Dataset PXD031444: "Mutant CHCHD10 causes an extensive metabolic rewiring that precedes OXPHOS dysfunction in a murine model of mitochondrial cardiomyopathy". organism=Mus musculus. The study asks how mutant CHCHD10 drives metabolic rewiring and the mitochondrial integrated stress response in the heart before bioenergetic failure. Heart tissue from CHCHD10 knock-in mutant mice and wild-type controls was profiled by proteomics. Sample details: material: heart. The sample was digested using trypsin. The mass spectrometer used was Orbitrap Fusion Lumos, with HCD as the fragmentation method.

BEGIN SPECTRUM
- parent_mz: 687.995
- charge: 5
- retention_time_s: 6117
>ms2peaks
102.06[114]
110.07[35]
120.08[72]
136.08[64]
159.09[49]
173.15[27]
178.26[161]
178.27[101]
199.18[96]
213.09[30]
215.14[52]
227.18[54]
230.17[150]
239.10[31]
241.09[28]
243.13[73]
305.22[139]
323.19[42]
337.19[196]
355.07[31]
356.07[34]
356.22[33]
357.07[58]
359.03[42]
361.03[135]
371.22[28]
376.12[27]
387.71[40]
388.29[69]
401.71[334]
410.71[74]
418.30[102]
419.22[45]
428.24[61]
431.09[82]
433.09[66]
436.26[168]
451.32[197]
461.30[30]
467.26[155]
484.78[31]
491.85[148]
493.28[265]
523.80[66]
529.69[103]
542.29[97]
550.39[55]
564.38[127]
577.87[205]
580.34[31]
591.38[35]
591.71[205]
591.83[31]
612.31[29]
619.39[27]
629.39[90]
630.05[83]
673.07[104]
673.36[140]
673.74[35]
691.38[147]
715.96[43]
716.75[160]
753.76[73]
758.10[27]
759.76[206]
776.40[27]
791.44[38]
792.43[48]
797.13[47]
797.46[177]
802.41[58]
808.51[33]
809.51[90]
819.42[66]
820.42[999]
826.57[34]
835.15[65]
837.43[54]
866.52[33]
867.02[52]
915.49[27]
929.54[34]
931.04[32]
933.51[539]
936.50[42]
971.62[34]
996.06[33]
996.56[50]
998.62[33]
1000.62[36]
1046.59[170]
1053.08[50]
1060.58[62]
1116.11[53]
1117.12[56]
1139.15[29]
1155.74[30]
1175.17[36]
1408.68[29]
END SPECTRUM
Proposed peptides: {"(+304.21)-MGPTELLIEMEDWK(+304.21)GDK(+304.21)VK(+304.21)": "very high"}
Theoretical neutral mass: 3434.9300 Da; Explained intensity: 54%; Residues the ladder does not order: P3-T4, G15-D16
Fragment matches: {"102.06": "immonium E", "159.09": "immonium W", "199.18": "internal LL-CO", "215.14": "internal EL-CO", "227.18": "internal LL", "243.13": "internal EL", "305.22": "cleaved tag", "356.22": "internal ELL", "376.12": "internal MED", "436.26": "b1", "451.32": "y1", "491.85": "y3(2+)", "493.28": "b2", "529.69": "y6(3+)", "550.39": "y2", "577.87": "y5(2+)", "591.71": "y7(3+)", "619.39": "internal WK(+304.21)", "630.05": "y8(3+)", "673.07": "y9(3+)", "691.38": "b4", "716.75": "y10(3+)", "759.76": "y11(3+)", "791.44": "internal DWK(+304.21)G", "792.43": "a5", "797.46": "y12(3+)", "802.41": "b5-H2O", "820.42": "b5", "835.15": "y13(3+)", "915.49": "b6-H2O", "933.51": "b6", "1046.59": "b7", "1139.15": "y11(2+)"}